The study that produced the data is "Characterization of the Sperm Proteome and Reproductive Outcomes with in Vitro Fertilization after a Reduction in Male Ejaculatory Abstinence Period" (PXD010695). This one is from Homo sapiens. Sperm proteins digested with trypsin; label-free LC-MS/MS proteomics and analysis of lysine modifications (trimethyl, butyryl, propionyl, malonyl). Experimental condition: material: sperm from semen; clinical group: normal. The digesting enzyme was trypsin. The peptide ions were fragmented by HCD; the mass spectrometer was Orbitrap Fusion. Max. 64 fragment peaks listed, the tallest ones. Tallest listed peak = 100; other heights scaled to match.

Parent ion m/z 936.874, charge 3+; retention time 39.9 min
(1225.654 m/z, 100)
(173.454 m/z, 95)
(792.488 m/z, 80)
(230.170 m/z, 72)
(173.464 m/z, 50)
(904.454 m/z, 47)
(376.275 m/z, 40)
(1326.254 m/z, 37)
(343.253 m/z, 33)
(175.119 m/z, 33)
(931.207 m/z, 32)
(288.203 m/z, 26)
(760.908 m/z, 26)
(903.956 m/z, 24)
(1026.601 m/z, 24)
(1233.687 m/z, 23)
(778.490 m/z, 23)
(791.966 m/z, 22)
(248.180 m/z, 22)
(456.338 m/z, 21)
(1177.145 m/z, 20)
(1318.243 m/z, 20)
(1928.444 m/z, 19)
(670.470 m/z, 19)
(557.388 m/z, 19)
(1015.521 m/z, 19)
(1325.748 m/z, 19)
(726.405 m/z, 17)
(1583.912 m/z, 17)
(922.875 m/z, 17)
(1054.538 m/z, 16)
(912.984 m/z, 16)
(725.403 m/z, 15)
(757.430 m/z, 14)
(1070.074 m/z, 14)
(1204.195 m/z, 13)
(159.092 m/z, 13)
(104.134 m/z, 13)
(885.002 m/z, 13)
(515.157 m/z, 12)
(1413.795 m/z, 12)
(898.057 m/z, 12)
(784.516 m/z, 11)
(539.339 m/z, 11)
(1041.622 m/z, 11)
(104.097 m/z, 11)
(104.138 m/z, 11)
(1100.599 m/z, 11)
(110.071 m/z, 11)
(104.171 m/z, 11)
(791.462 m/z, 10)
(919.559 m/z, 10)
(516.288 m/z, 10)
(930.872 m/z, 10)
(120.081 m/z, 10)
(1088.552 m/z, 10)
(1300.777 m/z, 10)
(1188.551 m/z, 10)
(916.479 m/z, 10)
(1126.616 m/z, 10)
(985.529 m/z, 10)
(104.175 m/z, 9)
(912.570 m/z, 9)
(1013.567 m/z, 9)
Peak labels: 175.119 y1+ +R | 516.288 y4+ +NVQ | 757.430 y6+ +LQ | 1015.521 y8+ +EE | 1225.654 y10+ +PI | 791.966 y11++ +K(tmt) | 885.002 y12++ +W | 1070.074 y15++ +NQQ | 1126.616 y16++ +I | 1177.145 y17++ +T | 1233.687 y18++ +I | 343.253 b1+ +(tmt)-L | 456.338 b2+ +I | 557.388 b3+ +T | 670.470 b4+ +I | 784.516 b5+ +N | 912.570 b6+ +Q | 792.488 b9++ +QWK(tmt) | 1026.601 b13++ | 1204.195 b16++ +LQN | 930.872 precursor-H2O+++ | 931.207 precursor-NH3+++ | 159.092 imm. W | 230.170 intact tag
Best hit: (tmt)-LITINQQWK(tmt)PIEELQNVQR [very strong]
Intensity explained: 45% | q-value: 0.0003 | Species: Homo sapiens